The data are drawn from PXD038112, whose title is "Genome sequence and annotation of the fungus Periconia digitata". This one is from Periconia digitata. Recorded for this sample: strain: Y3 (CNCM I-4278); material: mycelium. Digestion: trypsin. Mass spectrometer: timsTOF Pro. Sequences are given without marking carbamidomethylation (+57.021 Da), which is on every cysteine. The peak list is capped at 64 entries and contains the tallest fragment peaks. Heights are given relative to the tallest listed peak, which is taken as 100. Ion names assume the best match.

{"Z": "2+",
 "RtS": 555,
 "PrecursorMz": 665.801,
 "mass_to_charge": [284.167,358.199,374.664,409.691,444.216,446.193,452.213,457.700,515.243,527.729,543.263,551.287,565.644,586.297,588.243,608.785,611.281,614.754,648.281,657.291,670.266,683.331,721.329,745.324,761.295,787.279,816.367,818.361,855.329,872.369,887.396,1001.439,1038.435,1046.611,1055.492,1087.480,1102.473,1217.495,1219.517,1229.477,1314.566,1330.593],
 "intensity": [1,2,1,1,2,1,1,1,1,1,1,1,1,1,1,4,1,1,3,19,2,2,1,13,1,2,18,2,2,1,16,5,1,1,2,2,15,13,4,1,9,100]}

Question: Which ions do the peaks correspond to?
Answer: 543.26 is y4; 745.32 is y6; 816.37 is y7; 887.40 is y8; 1001.44 is y9; 1102.47 is y10; 1217.50 is y11; 444.22 is b4; 515.24 is b5; 657.29 is p-NH3(2+); 1330.59 is p

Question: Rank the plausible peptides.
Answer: IDTNAASDQHMK
Conf.: 99%

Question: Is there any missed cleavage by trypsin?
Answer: Count: 0.

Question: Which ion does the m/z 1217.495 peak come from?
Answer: What appears at m/z 1217.495 is y11, namely the last 11 residues (DTNAASDQHMK), charge 1+.

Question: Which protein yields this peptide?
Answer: RanBD1 domain-containing protein (PDIGIT_LOCUS10682, A0A9W4UKX0), residues 37 to 48.

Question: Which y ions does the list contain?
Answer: y4, y6, y7, y8, y9, y10 and y11.